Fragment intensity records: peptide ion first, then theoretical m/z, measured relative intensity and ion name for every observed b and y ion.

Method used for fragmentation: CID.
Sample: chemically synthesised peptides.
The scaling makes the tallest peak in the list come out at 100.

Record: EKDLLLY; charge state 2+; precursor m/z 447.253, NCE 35
182.081	100	y1
295.165	28	y2
356.716	1	b6++
408.249	6	y3
599.340	5	b5
636.360	3	y5
712.424	45	b6

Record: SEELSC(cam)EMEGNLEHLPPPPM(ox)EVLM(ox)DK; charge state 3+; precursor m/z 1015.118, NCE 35
346.124	5	b3
409.175	2	y3
459.209	5	b4
497.733	2	y8++
522.259	3	y4
546.241	13	b5
594.786	12	y10++
621.328	2	y5
643.312	100	y11++
699.854	4	y12++
706.271	3	b6
750.370	4	y6
768.383	7	y13++
823.327	12	b14++
832.905	6	y14++
835.314	6	b7
879.869	21	b15++
889.447	11	y15++
897.406	3	y7
928.396	20	b16++
946.468	6	y16++
966.354	9	b8
974.979	37	y17++
976.922	14	b17++
994.458	13	y8
1025.448	1	b18++
1039.500	18	y18++
1073.975	2	b19++
1091.511	19	y9
1095.397	8	b9
1105.021	23	y19++
1147.492	1	b20++
1152.418	3	b10
1169.542	27	y20++
1188.564	38	y10
1212.014	1	b21++
1249.557	39	y21++
1261.548	10	b22++
1266.461	5	b11
1285.617	58	y11
1293.073	86	y22++
1318.090	3	b23++
1349.615	26	y23++
1379.545	4	b12
1391.608	1	b24++
1398.701	4	y12
1414.136	10	y24++
1449.121	1	b25++
1508.588	3	b13
1645.647	2	b14
1758.731	25	b15
1855.784	2	b16

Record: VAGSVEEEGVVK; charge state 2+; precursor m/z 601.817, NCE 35
171.113	3	b2
228.134	13	b3
246.181	46	y2
315.166	18	b4
330.682	4	y6++
345.250	8	y3
395.203	3	y7++
402.271	14	y4
414.235	20	b5
444.737	14	y8++
488.253	21	y9++
516.764	30	y10++
531.314	25	y5
543.277	24	b6
552.283	39	y11++
660.356	30	y6
672.320	6	b7
789.399	90	y7
801.362	11	b8
858.384	6	b9
888.467	56	y8
957.452	54	b10
975.499	13	y9
1032.521	100	y10
1056.521	42	b11
1103.558	8	y11

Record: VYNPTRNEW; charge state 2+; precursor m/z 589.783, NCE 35
205.097	8	y1
263.139	25	b2
377.182	29	b3
401.696	5	y6++
448.183	4	y3
458.717	32	y7++
474.235	1	b4
487.738	10	b8++
540.249	12	y8++
575.282	2	b5
604.284	4	y4
705.331	3	y5
731.383	8	b6
802.384	100	y6
845.426	4	b7
916.427	62	y7
974.469	23	b8
1079.490	1	y8

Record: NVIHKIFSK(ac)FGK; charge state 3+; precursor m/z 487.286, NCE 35
214.119	7	b2
327.203	2	b3
353.224	2	b6++
378.208	2	y6++
426.758	1	b7++
464.262	1	b4
498.797	3	y8++
567.327	21	y9++
592.357	1	b5
608.340	4	y5
623.869	100	y10++
628.861	3	b10++
657.372	1	b11++
673.403	3	y11++
755.409	6	y6
868.493	2	y7
996.588	2	y8

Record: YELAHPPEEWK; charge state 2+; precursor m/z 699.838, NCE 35
293.113	8	b2
333.192	11	y2
406.197	6	b3
462.235	4	y3
477.234	3	b4
497.243	2	y8++
553.785	17	y9++
591.277	1	y4
614.293	49	b5
618.306	3	y10++
688.330	6	y5
711.346	1	b6
785.383	100	y6
922.442	23	y7
937.441	6	b8
993.479	8	y8
1066.484	29	b9
1106.563	5	y9
1252.563	7	b10

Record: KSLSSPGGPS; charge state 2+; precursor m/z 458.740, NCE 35
203.103	50	y2
216.134	4	b2
260.124	10	y3
317.146	4	y4
329.218	22	b3
357.693	4	b8++
406.219	30	b9++
414.198	100	y5
416.250	41	b4
501.230	49	y6
503.282	79	b5
588.262	23	y7
600.335	6	b6
657.357	21	b7
701.346	7	y8
714.378	97	b8
788.378	4	y9

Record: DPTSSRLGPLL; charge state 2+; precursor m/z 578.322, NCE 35
213.087	3	b2
245.186	2	y2
314.135	11	b3
342.239	15	y3
399.260	14	y4
401.167	5	b4
421.758	1	y8++
456.233	11	b9++
472.282	29	y9++
488.199	8	b5
512.344	100	y5
520.809	20	y10++
644.300	16	b6
668.445	16	y6
755.477	39	y7
757.384	22	b7
814.405	21	b8
842.509	35	y8
911.458	1	b9
943.557	13	y9
1024.542	5	b10

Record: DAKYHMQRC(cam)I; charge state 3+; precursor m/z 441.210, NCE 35
187.071	5	b2
308.148	14	b5++
354.170	36	y5++
373.668	14	b6++
422.699	9	y6++
448.234	14	y3
504.231	50	y7++
568.279	100	y8++
576.292	32	y4
595.763	9	b9++
603.797	23	y9++
615.289	23	b5
707.333	23	y5